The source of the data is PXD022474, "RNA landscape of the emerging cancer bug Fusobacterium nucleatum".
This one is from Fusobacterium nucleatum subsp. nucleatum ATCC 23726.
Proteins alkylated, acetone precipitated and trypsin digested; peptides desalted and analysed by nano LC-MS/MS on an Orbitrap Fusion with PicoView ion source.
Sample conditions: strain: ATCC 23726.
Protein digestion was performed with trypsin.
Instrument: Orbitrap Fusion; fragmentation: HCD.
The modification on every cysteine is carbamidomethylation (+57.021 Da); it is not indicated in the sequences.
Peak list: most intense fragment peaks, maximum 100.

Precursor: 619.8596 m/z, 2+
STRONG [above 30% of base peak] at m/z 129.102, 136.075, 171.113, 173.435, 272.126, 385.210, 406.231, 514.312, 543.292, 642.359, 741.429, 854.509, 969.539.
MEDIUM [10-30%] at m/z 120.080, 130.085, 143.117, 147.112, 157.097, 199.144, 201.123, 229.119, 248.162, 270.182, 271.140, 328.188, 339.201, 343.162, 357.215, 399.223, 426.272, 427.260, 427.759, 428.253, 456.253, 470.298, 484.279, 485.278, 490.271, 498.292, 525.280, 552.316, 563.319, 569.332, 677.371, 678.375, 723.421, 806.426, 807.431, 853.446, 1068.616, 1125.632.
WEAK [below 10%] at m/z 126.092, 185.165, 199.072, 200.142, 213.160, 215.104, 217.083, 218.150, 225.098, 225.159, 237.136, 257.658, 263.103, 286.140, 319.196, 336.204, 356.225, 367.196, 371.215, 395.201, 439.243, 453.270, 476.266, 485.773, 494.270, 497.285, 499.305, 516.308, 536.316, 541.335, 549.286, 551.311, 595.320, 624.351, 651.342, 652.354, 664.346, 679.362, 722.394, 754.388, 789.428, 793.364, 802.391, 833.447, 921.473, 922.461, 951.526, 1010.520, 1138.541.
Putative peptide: LGVDIVVHSATK
Estimated confidence: 0.99
Mass error: +1.3 ppm | Matched intensity: 60% | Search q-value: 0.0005 | Protein: L-methionine gamma-lyase (FN1419, Q8RDT4) | Species: Fusobacterium nucleatum | Precursor neutral mass: 1237.705 Da | Order not shown by the fragments: none
Assignments: 129.102 (y1-H2O); 130.085 (y1-NH3); 143.117 (a2); 147.112 (y1); 171.113 (b2); 185.165 (internal IV-CO); 199.144 (internal VV); 201.123 (internal DI-CO); 213.160 (internal IV); 215.104 (internal VD); 225.098 (internal HS); 229.119 (internal DI); 237.136 (internal VH); 248.162 (y2); 270.182 (b3); 272.126 (internal GVD); 319.196 (y3); 328.188 (internal VDI); 336.204 (internal VVH); 357.215 (a4); 367.196 (b4-H2O); 371.215 (y7++); 385.210 (b4); 406.231 (y4); 427.759 (y8++); 470.298 (a5); 476.266 (y9-H2O++); 485.278 (y9++); 498.292 (b5); 525.280 (y5-H2O); 543.292 (y5); 563.319 (y11++); 624.351 (y6-H2O); 642.359 (y6); 723.421 (y7-H2O); 741.429 (y7); 854.509 (y8); 951.526 (y9-H2O); 969.539 (y9); 1068.616 (y10); 1125.632 (y11)
Looks chimeric with: VGNIVYTPM(ox)VK (2+, m/z 618.84): 157.097 (b2); 271.140 (b3); 490.271 (y4); 754.388 (y6); 853.446 (y7)